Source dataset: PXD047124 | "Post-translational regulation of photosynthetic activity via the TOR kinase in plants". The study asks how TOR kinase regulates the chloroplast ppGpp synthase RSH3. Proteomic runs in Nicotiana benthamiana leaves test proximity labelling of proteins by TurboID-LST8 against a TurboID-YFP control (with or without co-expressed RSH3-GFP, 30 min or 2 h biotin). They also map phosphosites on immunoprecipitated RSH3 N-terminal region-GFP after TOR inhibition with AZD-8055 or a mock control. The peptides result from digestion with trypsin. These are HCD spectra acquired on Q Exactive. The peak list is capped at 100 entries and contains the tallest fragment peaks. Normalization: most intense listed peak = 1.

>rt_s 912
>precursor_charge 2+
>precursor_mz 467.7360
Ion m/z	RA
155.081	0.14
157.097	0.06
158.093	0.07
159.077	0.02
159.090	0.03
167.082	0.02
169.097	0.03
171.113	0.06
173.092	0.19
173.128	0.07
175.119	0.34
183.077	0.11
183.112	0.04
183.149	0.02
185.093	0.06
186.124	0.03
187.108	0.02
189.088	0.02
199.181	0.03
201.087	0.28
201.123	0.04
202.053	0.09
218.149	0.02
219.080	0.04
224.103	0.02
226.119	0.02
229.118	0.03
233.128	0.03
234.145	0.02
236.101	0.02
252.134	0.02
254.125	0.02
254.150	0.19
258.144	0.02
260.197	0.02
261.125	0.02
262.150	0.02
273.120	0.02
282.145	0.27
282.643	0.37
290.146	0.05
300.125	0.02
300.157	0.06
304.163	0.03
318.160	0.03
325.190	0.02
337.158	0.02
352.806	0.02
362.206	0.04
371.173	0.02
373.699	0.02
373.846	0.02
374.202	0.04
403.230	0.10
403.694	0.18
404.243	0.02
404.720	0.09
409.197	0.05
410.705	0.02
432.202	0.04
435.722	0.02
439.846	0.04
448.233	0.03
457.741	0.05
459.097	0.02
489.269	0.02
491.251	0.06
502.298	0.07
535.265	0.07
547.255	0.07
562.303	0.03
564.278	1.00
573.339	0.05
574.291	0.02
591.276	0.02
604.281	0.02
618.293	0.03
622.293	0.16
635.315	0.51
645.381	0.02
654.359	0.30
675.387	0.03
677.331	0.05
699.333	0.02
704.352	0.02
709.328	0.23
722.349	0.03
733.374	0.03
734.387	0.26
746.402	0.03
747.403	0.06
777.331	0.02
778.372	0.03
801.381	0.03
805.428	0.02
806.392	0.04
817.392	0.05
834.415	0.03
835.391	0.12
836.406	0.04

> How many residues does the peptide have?
Residue count: 8.

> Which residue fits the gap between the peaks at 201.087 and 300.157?
A gap of 99.070 fits valine (V), residue mass 99.068.

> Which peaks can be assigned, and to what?
y1 +R 175.119, y2 +E 304.163, y4 +PY 564.278, y4 2+ 282.643, y5 +A 635.315, y5 2+ 318.160, y6 +V 734.387, y7 +A 805.428, b2 +EA 201.087, b3 +V 300.157, y1-NH3 158.093, y4-NH3 547.255, y5-NH3 618.293, b2-H2O 183.077, b3-H2O 282.145, a2 173.092, internal-AP 169.097, internal-AV 171.113, internal-PY-CO 233.128, internal-PY 261.125

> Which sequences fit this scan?
EAVAPYER
Probability correct: 0.99

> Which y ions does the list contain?
y1, y2, y4, y5, y6 and y7.

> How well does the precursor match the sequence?
The m/z calculates to 467.7351, so the error is +2.0 ppm.

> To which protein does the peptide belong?
monodehydroascorbate reductase (NADH) (LOC104243374, A0A1U7Y148, Nicotiana sylvestris), residues 40 to 47; the same sequence is also encoded elsewhere (other genes: 2).